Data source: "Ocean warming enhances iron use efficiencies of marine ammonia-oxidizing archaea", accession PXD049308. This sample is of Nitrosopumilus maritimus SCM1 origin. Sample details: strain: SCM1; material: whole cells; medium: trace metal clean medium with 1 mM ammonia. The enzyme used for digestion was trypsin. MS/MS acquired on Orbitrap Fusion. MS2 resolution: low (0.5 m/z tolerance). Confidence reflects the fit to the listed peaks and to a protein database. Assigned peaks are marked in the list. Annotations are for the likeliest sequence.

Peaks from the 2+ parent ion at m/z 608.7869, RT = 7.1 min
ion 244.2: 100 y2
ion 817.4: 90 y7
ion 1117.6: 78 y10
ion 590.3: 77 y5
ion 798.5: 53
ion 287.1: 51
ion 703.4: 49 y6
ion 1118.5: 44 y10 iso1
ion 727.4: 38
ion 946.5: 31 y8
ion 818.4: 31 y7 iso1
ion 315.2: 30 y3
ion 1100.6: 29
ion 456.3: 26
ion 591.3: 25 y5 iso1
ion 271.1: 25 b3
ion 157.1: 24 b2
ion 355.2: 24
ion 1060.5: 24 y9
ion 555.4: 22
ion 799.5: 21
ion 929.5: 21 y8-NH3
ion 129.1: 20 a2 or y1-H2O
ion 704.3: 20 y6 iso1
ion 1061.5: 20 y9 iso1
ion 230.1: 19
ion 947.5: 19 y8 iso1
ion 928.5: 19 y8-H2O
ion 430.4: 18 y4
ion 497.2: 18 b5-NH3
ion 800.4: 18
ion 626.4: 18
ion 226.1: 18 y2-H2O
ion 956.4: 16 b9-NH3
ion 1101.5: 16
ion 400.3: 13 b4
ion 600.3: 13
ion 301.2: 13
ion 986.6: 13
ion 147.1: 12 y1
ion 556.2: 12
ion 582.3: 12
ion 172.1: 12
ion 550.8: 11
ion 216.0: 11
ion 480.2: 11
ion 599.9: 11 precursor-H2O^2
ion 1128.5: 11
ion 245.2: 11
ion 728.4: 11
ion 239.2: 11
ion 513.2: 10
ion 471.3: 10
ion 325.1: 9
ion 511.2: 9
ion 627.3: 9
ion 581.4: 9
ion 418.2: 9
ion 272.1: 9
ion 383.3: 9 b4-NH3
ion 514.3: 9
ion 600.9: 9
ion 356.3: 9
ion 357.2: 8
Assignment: VGNENLC[+57.0215]DAPK - 99%
Modified residues: carbamidomethylation on C7; Formula: C49H81N15O19S; Monoisotopic mass: 1215.5554 Da; Share of listed intensity explained: 59%; Cleavages seen: 10 of 10; Source protein: Alcohol dehydrogenase GroES domain protein (Nmar_0523, A9A206); Position in protein: 110-120; Measured neutral mass: 1215.559 Da; Stretches of unproven order: none